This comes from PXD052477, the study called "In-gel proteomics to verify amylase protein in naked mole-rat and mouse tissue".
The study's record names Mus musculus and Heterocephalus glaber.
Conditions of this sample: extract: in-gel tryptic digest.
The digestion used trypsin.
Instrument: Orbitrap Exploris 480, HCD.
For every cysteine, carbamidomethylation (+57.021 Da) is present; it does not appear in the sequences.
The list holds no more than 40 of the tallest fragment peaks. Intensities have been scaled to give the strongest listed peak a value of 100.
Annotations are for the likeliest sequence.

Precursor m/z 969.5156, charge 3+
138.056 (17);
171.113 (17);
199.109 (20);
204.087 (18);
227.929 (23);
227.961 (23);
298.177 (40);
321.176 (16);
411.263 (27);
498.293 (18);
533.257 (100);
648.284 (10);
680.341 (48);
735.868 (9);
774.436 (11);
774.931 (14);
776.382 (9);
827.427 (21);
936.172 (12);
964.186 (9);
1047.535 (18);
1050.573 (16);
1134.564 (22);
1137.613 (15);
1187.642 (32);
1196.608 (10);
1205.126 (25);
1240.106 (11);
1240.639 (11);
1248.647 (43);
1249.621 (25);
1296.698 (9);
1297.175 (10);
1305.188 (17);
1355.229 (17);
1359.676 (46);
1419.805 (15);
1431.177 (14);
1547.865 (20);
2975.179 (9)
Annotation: 321.176 y(3) +SSK, 533.257 y(5) +PD, 648.284 y(6) +D, 776.382 y(7) +K, 1047.535 y(10) +GTL, 1134.564 y(11) +S, 1359.676 y(13) +PQ, 680.341 y(13)(2+), 1205.126 y(22)(2+), 1248.647 y(23)(2+) +S, 1305.188 y(24)(2+) +L, 199.109 b(2) +TP, 298.177 b(3) +V, 411.263 b(4) +L, 498.293 b(5) +S, 1419.805 b(13), 1547.865 b(14) +Q, 774.436 b(14)(2+), 1187.642 b(22)(2+), 735.868 y(14)-NH3(2+), 1196.608 y(22)-NH3(2+), 1240.106 y(23)-NH3(2+), 171.113 a(2)
Peptide call: TPVLSPQRPLTTQQPQSGTLKDPDSSK
Confidence in the match: very likely
Competing matches: nothing close
Modified residues: none
Formula: C124H208N36O44
Precursor error: +3.6 ppm
Explained intensity: 69%
Bonds covered: 12 of 26
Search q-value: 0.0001
Measured neutral mass: 2905.525 Da